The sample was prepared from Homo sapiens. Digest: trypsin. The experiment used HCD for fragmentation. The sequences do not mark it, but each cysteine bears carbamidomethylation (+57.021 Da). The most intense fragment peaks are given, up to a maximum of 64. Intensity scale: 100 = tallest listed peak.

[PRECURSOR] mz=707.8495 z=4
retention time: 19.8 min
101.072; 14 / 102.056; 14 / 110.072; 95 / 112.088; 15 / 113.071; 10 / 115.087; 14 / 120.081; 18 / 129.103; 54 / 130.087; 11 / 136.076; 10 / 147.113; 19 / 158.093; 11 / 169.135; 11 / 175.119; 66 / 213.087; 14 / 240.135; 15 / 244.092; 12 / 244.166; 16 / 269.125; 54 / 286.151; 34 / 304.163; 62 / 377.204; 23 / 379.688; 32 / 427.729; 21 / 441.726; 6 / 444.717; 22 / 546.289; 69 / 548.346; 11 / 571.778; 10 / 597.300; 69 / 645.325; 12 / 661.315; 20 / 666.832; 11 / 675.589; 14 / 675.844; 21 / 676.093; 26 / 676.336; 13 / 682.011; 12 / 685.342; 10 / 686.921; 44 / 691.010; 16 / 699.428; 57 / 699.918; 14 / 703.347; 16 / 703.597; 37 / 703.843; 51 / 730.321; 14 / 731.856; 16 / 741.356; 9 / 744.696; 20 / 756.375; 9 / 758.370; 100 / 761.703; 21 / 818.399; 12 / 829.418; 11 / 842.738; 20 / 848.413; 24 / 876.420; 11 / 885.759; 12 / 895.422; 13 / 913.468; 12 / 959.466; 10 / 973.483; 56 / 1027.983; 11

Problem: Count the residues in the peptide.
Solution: It has 23 residues.

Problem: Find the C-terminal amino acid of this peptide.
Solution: The residue is arginine (R).

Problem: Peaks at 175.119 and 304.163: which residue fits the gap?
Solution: The match is glutamate (E): gap 129.044, residue mass 129.043.

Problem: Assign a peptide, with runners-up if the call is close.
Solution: ERPVDREPVDREPVVCHPDLEER
ID confidence: secure
Not ruled out: -

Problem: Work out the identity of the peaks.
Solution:
a1	102.056
immonium H	110.072
immonium R-NH3	112.088
y1-NH3	158.093
y1	175.119
int PD	213.087
b2-NH3	269.125
b2	286.151
y2	304.163
b6²⁺	377.204
y6²⁺	379.688
b7²⁺	441.726
y4	546.289
b5	597.300
b16³⁺	645.325
y5	661.315
b11-NH3²⁺	666.832
y22⁴⁺	675.589
y22⁴⁺ isotope	675.844
y22⁴⁺ 2nd isotope	676.093
b17³⁺	691.010
precursor-H2O⁴⁺	703.347
precursor-NH3⁴⁺	703.597
precursor-NH3⁴⁺ isotope	703.843
y18³⁺	744.696
y6	758.370
b19³⁺	761.703
y13²⁺	818.399
b14-NH3²⁺	829.418
y21³⁺	848.413
y7	895.422